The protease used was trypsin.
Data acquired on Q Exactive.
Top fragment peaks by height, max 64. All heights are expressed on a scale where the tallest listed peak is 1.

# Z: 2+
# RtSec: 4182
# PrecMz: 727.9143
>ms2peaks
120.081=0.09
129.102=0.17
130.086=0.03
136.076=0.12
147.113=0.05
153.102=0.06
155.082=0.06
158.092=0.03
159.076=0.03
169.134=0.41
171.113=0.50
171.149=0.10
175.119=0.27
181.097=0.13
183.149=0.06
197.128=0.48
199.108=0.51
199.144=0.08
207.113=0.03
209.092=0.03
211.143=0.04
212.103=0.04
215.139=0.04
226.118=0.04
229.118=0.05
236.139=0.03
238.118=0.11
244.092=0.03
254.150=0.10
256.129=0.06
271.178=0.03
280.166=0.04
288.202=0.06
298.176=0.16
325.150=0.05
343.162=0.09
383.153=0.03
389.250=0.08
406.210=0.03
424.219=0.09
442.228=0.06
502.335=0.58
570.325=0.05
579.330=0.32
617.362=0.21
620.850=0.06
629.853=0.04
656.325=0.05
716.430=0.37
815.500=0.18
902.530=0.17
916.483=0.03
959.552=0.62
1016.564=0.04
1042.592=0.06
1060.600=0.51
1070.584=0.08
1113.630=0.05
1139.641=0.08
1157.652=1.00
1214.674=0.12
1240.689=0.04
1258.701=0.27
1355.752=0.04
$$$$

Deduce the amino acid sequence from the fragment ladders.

Precursor record: m/z 727.9143 | charge 2+ | neutral mass 1453.814 Da.

Start at 19.018 (water plus a proton) and follow the y series from the C-terminus:
y1 175.119: +156.101 = R
y2 288.202: +113.083 = L/I
y3 389.250: +101.048 = T
y4 502.335: +113.085 = L/I
y5 617.362: +115.027 = D
y6 716.430: +99.068 = V
y7 815.500: +99.070 = V
y8 902.530: +87.030 = S
y9 959.552: +57.022 = G
y10 1060.600: +101.048 = T
y11 1157.652: +97.052 = P
y12 1258.701: +101.049 = T
y13 1355.752: +97.051 = P
From the last y ion to the whole peptide (MH+): 99.07 = V

Stepping through the b ions from the N-terminus, beginning from a proton (1.007):
b2 197.128: +196.121 = a gap that fits P + V (order open)
b3 298.176: +101.048 = T

Answer: the peptide is VPTPTGSVVDLTIR, with calculated mass 1453.814 Da. The steps do not tell L from I, so the letters chosen there are not shown by the ladders.

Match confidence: 0.99
Fragment annotation: y1-NH3 at 158.09; internal TG at 159.08; a2 at 169.13; internal PT-CO at 171.11; internal VV-CO at 171.15; y1 at 175.12; internal PT-H2O at 181.10; b2 at 197.13; internal PT at 199.11; internal VV at 199.14; internal LT at 215.14; internal DL at 229.12; internal PTG-H2O at 238.12; internal PTG at 256.13; y2-NH3 at 271.18; b3-H2O at 280.17; y2 at 288.20; b3 at 298.18; internal PTGS at 343.16; y3 at 389.25; internal PTGSV at 442.23; y4 at 502.34; y11-H2O++ at 570.33; y11++ at 579.33; y5 at 617.36; y12-H2O++ at 620.85; y12++ at 629.85; y6 at 716.43; y7 at 815.50; y8 at 902.53; y9 at 959.55; y10-H2O at 1042.59; y10 at 1060.60; y11-H2O at 1139.64; y11 at 1157.65; y12-H2O at 1240.69; y12 at 1258.70; y13 at 1355.75